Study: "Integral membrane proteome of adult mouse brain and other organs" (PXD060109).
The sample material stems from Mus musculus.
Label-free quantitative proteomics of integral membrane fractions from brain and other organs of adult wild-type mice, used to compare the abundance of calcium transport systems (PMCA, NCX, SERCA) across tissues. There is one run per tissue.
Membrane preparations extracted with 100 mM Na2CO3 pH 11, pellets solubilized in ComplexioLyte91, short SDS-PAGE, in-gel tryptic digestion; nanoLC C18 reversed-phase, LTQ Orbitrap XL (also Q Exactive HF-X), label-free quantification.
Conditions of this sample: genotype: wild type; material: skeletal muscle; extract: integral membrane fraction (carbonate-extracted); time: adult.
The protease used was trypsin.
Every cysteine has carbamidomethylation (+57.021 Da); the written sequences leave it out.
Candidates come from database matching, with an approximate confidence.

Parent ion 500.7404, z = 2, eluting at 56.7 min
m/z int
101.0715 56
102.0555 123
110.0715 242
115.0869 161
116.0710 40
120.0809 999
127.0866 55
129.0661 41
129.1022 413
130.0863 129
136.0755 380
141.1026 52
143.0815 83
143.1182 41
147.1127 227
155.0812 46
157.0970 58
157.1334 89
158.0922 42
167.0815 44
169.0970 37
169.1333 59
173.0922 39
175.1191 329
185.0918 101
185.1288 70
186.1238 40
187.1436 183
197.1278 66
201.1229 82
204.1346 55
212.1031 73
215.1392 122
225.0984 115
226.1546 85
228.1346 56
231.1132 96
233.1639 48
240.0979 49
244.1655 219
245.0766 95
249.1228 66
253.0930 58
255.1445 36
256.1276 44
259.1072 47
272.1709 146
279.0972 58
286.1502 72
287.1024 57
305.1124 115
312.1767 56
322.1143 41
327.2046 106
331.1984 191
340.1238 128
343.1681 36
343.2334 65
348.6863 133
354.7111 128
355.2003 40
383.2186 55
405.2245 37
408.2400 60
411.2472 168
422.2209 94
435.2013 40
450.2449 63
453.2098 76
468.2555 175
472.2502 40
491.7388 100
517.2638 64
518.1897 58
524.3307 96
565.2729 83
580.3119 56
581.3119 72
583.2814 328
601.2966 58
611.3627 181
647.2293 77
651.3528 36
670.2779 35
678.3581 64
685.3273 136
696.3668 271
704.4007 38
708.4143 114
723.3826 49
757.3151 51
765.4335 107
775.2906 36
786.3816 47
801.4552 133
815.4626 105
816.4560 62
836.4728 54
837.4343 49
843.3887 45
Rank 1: (+27.99)-EFIDHSPK
Certainty: probable, 85%
Other candidates: anything else [outside chance, 15%]
Formula: C45H65N11O15 | Monoisotopic mass: 999.4662 Da | Precursor mass error: +0.1 ppm | Matched intensity: 43% | Cleavages seen: 7 of 7 | Organism: Mus musculus
Fragment assignments:
Imm-E	102.0555
Imm-H	110.0715
Imm-F	120.0809
y1-18	129.1022
y1-17	130.0863
y1	147.1127
y2-18	226.1546
y2	244.1655
b2-18	287.1024
b2	305.1124
internal DHS-18	322.1143
y3	331.1984
internal DHS	340.1238
y6(2+)	348.6863
y7(2+)	422.2209
y4-18	450.2449
internal IDHS	453.2098
y4	468.2555
parent-18(2+)	491.7388
y5-18	565.2729
y5	583.2814
b5	670.2779
y6-18	678.3581
y6	696.3668
b6	757.3151